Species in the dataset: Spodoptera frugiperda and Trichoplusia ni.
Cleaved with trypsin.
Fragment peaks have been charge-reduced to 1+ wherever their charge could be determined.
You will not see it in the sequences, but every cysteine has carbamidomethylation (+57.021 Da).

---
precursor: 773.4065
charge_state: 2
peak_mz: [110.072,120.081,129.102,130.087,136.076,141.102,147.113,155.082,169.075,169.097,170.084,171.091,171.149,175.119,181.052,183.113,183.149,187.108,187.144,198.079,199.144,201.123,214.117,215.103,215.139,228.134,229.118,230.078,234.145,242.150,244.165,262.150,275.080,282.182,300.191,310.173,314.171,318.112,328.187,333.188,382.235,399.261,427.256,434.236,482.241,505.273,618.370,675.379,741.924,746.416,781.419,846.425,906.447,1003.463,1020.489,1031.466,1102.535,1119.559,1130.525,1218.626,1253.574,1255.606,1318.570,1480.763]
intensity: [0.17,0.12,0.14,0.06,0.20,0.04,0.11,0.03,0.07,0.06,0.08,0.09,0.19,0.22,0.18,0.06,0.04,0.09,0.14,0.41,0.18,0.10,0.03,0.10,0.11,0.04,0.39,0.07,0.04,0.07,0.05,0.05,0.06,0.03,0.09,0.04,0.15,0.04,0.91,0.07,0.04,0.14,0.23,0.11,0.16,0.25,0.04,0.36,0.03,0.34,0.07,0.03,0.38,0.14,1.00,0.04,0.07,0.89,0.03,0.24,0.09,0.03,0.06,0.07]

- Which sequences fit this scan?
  {"LDVVVNCAGIATASR": "99%"}

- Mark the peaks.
  171.149 int. VV-CO
175.119 y1
187.108 int. DV-CO
199.144 int. VV
201.123 a2
214.117 int. VN
215.103 int. DV
229.118 b2
242.150 int. AGI
262.150 y2
275.080 int. NC
300.191 a3
310.173 b3-H2O
314.171 int. DVV
328.187 b3
333.188 y3
399.261 a4
427.256 b4
434.236 y4
505.273 y5
675.379 y7
746.416 y8
906.447 y9
1003.463 y10-NH3
1020.489 y10
1102.535 y11-NH3
1119.559 y11
1218.626 y12

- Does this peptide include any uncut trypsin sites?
  It has none.

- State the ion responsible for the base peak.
  The ion observed at m/z 1020.489 is y10. It represents the last 10 residues (NCAGIATASR), charge 1+.

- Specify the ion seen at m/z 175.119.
  The m/z 175.119 peak is y1, meaning the last residue (R), charge 1+.